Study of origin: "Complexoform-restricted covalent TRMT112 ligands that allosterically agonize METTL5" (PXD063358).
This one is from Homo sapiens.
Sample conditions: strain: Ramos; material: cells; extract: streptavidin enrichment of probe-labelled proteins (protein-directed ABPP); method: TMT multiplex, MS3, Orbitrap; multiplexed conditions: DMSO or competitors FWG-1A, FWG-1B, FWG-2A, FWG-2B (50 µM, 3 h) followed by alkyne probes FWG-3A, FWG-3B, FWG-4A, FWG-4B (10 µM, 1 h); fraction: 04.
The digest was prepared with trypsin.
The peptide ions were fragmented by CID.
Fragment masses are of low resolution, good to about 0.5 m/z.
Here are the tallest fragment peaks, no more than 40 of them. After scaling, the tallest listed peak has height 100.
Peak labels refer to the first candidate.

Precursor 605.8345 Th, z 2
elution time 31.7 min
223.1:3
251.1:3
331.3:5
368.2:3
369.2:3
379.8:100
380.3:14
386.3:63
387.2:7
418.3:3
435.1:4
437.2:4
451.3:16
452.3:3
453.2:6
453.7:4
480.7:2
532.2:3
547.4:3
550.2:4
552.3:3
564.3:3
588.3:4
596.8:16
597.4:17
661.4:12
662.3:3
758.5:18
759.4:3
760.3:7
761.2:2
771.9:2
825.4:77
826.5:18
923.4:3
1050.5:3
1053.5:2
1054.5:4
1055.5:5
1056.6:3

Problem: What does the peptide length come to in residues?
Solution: 8 residues.

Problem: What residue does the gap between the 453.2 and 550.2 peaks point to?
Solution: Here the gap is 97.0, a match for proline (P) with its residue mass of 97.1.

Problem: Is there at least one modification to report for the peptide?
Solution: Yes, it carries a TMTpro tag on K8.

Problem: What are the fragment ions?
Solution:
451.3: y1
564.3: y2
661.4: y3
758.5: y4
379.8: y4²⁺
437.2: y5²⁺
251.1: b2
453.2: b4
550.2: b5
760.3: b7
547.4: y2-NH3
435.1: b4-H2O
532.2: b5-H2O
223.1: a2
596.8: p-H2O²⁺
452.3: y1 M+1
662.3: y3 M+1
759.4: y4 M+1
761.2: b7 M+1

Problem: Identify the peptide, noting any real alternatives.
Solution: SYSDPPLK[+304.2071], very high, 99%

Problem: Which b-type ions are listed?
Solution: b2, b4, b5 and b7.

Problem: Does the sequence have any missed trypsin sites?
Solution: None were missed.

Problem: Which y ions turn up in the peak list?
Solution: y1, y2, y3, y4 and y5.